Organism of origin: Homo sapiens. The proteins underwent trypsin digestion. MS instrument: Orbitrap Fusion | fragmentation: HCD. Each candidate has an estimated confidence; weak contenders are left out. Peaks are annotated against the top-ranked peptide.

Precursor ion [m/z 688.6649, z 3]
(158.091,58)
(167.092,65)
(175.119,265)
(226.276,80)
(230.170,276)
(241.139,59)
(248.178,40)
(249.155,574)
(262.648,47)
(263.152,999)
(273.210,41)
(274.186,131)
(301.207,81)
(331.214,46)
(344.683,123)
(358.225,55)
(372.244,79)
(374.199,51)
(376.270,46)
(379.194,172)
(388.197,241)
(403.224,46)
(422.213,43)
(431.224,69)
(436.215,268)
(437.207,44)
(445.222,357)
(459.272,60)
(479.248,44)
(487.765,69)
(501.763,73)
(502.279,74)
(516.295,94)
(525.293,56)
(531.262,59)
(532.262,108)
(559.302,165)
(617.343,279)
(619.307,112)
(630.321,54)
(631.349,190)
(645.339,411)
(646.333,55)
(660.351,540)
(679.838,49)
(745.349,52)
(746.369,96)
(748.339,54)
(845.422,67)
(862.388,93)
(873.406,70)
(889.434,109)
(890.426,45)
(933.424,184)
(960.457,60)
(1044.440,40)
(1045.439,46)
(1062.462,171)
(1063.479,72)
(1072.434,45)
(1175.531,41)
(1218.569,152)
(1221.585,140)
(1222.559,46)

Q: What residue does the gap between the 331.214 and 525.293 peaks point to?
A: Observed 194.079, residue mass 194.080, matched to histidine (H) with carbamidomethylation.

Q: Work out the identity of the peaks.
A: {"175.119": "y1", "274.186": "y2", "403.224": "y3", "532.262": "y4", "619.307": "y5", "748.339": "y6", "862.388": "y7", "933.424": "y8", "1062.462": "y9", "1175.531": "y10", "331.214": "b1", "525.293": "b2", "263.152": "b2++", "344.683": "b3++", "388.197": "b4++", "889.434": "b5", "445.222": "b5++", "501.763": "b6++", "158.091": "y1-NH3", "1044.440": "y9-H2O", "1045.439": "y9-NH3", "379.194": "b4-H2O++", "436.215": "b5-H2O++", "230.170": "whole tag"}

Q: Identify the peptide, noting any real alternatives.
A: (tmt)-TH(cam)YSNIEANESEEVR
How sure: 90%
Runners-up: n/a

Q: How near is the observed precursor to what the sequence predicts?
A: The error is -1.4 ppm relative to the theoretical m/z of 688.6659.